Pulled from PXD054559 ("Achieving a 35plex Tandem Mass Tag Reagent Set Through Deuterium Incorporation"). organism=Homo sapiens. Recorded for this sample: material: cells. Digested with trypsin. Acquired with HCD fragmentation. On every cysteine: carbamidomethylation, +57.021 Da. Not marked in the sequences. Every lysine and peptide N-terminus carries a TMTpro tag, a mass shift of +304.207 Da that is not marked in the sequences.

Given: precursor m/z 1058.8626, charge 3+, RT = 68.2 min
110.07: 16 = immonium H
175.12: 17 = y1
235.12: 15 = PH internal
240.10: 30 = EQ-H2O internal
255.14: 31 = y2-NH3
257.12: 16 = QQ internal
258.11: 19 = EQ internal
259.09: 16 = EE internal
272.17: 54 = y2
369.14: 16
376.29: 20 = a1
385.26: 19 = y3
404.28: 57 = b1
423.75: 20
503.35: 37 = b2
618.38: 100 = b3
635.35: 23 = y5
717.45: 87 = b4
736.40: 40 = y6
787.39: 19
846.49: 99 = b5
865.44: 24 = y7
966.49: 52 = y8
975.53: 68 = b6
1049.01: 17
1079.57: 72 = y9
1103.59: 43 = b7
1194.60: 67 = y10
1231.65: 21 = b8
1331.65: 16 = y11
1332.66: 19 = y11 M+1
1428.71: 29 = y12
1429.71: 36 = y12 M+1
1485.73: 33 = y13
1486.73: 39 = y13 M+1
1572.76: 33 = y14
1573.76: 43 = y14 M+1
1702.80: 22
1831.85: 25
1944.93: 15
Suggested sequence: VVDVEEQQLEESGPHDLTETSYLPR [99%]
Molecular formula: C131[13C]7H217N33[15N]2O50; Calculated monoisotopic mass: 3173.5689 Da; Precursor mass error: -0.9 ppm; Explained intensity: 91%; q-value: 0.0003; Organism: Homo sapiens; Precursor neutral mass: 3173.566 Da; Residues the ladder does not order: L9-E11, S21-Y22